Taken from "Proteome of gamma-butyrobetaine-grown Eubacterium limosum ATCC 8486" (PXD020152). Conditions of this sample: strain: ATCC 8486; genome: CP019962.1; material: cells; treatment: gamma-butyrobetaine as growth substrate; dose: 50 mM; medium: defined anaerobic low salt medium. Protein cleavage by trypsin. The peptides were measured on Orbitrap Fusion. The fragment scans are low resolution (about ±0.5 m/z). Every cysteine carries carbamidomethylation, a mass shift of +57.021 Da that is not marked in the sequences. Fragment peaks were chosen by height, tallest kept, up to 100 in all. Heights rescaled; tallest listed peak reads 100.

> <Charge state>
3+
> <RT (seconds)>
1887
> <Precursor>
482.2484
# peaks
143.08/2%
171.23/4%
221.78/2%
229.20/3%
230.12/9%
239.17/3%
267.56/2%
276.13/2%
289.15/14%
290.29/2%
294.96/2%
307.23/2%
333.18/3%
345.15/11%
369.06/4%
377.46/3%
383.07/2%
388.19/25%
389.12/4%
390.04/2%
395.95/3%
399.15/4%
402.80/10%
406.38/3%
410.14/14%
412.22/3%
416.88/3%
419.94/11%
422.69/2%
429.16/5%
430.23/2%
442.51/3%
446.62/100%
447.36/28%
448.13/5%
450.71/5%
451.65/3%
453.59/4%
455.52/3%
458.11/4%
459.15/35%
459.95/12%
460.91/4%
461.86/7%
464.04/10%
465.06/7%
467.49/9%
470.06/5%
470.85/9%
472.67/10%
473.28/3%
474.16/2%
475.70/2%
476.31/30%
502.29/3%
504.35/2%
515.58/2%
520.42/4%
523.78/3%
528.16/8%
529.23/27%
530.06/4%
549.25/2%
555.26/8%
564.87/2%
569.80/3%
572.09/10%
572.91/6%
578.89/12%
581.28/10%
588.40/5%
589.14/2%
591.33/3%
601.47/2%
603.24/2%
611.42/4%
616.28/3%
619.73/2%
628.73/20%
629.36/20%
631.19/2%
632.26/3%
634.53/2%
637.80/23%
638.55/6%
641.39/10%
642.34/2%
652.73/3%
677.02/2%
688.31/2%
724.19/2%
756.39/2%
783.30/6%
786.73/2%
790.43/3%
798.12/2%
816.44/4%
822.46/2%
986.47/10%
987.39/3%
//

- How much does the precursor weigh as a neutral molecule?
  Neutral mass: 1443.723 Da; formula: (m/z − 1.00728) × 3.

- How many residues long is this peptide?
  Its length is 13 residues.

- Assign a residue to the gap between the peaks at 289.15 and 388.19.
  The gap comes to 99.04. The residue that fits is valine (V), residue mass 99.07.

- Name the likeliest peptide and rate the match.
  GLIDEIDTEAVNR
Reliability: 0.99

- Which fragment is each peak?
  b2 171.23, y4++ 230.12, y2 289.15, y6++ 345.15, y3 388.19, y3 isotope 389.12, b4 399.15, y7++ 402.80, y8++ or y4 459.15, prec-H2O+++ 476.31, y9++ 523.78, b5 528.16, b10++ 529.23, b11++ 578.89, y10++ 581.28, y5 588.40, y11++ 637.80, b6 641.39, b6 isotope 642.34, b7 756.39, b9 986.47, b9 isotope 987.39

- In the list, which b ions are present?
  b2, b4, b5, b6, b7, b9, b10 and b11.

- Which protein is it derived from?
  Uncharacterized protein (B2M23_03125, A0AAC9QRK1), residues 290 to 302; the same sequence is also encoded elsewhere (other genes: 1).